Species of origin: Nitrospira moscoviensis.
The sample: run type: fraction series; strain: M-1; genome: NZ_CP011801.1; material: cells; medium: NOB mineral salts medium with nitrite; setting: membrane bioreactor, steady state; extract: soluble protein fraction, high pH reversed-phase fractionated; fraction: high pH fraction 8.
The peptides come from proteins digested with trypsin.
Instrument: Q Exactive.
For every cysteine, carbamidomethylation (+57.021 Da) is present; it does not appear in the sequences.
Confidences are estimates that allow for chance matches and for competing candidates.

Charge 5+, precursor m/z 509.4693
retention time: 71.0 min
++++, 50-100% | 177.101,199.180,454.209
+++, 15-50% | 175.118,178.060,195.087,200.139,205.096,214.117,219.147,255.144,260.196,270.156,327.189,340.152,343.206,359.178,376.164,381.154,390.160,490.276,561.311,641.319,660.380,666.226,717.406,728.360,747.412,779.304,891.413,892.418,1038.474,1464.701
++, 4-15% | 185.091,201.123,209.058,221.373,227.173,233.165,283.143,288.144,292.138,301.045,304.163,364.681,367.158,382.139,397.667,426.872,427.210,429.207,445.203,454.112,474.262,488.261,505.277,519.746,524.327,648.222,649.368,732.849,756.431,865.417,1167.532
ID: LIGFVNLGHKPSLEFYSHDELK
Certainty: good
PTMs: none; Formula: C119H179N29O33; Mass error: -4.7 ppm; From protein: histidine kinase (NITMOv2_1387, A0A0K2GAB1); Location: 427-448; Organism: Nitrospira moscoviensis; Neutral mass: 2542.310 Da; Stretches of unproven order: G3-G8, H9-K10, P11-L13, H18-E20, L21-K22
Fragment annotation:
- y2, 260.20
- y5, 641.32
- y6, 728.36
- y6²⁺, 364.68
- y7, 891.41
- y8, 1038.47
- y8²⁺, 519.75
- y9, 1167.53
- y12, 1464.70
- y12²⁺, 732.85
- y14²⁺, 865.42
- b2, 227.17
- a2, 199.18
- int GFV, 304.16
- y7 isotope, 892.42